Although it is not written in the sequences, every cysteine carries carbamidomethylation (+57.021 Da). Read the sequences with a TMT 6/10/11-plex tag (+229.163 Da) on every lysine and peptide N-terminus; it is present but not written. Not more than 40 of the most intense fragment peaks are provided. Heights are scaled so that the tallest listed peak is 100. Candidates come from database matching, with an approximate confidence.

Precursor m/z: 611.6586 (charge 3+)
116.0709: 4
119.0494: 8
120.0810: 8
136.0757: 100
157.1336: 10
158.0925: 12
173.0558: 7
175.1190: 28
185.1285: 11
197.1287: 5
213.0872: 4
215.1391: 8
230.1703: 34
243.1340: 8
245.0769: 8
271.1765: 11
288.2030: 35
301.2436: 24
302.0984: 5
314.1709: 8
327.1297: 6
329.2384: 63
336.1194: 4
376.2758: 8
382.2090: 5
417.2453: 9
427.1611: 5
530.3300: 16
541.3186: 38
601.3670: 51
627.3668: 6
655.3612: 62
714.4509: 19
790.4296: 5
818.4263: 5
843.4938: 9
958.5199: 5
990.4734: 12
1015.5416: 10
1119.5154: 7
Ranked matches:
#1 VPDNYGDEIAIELR: secure
Modifications: only the fixed ones
Elemental formula: C78[13C]4H130N19[15N]O27
Monoisotopic mass: 1831.9519 Da
Precursor error: +1.1 ppm
Bonds covered: 12 of 13
Protein match: Regulator of nonsense transcripts 1 (UPF1, Q92900)
Organism: Homo sapiens
Residues the ladder does not order: P2-D3
Interpreted peaks:
116.0709: 4 (unassigned)
119.0494: 8 (unassigned)
120.0810: 8 (unassigned)
136.0757: 100 (Imm-Y)
157.1336: 10 (internal IA-CO)
158.0925: 12 (y1-NH3)
173.0558: 7 (internal GD)
175.1190: 28 (y1)
185.1285: 11 (internal IA)
197.1287: 5 (unassigned)
213.0872: 4 (internal PD)
215.1391: 8 (internal EI-CO)
230.1703: 34 (whole tag)
243.1340: 8 (internal EI)
245.0769: 8 (internal DE)
271.1765: 11 (y2-NH3)
288.2030: 35 (y2)
301.2436: 24 (a1)
302.0984: 5 (internal GDE)
314.1709: 8 (internal EIA)
327.1297: 6 (internal PDN)
329.2384: 63 (b1)
336.1194: 4 (internal YGD)
376.2758: 8 (unassigned)
382.2090: 5 (unassigned)
417.2453: 9 (y3)
427.1611: 5 (unassigned)
530.3300: 16 (y4)
541.3186: 38 (b3)
601.3670: 51 (y5)
627.3668: 6 (a4)
655.3612: 62 (b4)
714.4509: 19 (y6)
790.4296: 5 (a5)
818.4263: 5 (b5)
843.4938: 9 (y7)
958.5199: 5 (y8)
990.4734: 12 (b7)
1015.5416: 10 (y9)
1119.5154: 7 (b8)

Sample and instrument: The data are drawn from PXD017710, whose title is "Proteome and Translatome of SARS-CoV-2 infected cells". The biological material was derived from Homo sapiens. Cleavage enzyme: trypsin. The spectra come from Q Exactive HF, and fragmentation was by HCD.